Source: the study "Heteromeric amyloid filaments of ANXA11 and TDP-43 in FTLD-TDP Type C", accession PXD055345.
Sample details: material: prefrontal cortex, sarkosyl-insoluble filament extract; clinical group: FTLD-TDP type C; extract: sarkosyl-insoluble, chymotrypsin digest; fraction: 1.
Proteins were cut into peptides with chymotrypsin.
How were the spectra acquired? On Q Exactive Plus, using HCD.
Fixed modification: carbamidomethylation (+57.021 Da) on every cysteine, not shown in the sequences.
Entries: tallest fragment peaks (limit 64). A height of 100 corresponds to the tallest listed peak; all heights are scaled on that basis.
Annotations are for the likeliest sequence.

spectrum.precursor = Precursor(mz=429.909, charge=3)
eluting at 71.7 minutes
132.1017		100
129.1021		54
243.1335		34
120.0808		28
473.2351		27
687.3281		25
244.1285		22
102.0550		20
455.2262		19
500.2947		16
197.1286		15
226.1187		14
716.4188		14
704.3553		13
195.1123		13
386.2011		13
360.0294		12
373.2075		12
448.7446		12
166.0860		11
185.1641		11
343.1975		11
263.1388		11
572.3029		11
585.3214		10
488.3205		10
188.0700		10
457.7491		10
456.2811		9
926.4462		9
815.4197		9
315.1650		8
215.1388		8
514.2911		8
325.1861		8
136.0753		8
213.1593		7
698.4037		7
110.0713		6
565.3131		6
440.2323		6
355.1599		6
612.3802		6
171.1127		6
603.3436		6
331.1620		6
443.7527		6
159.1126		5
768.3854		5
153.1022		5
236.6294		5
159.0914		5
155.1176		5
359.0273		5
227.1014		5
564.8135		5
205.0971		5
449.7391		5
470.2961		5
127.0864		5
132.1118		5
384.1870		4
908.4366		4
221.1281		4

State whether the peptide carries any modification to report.
The answer is no.

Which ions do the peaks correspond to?
| m/z | ion |
|---|---|
| 132.1017 | y1 |
| 716.4188 | y6 |
| 244.1285 | b2 |
| 315.1650 | b3 |
| 386.2011 | b4 |
| 473.2351 | b5 |
| 572.3029 | b6 |
| 687.3281 | b7 |
| 815.4197 | b8 |
| 457.7491 | b9^2 |
| 514.2911 | b10^2 |
| 243.1335 | y2-18 |
| 698.4037 | y6-18 |
| 226.1187 | b2-18 |
| 227.1014 | b2-17 |
| 455.2262 | b5-18 |
| 448.7446 | b9-18^2 |
| 185.1641 | int(VL-28) |
| 213.1593 | int(VL) |
| 343.1975 | int(VDK) |
| 456.2811 | int(DKVL) |
| 470.2961 | int(KVLE) |
| 102.0550 | immonium E |

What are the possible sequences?
1. KDAASVDKVLEL 99%

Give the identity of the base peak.
The peak at m/z 132.1017 is assigned to y1, which represents the last residue (L), charge 1+.

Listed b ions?
b2, b3, b4, b5, b6, b7, b8, b9 and b10.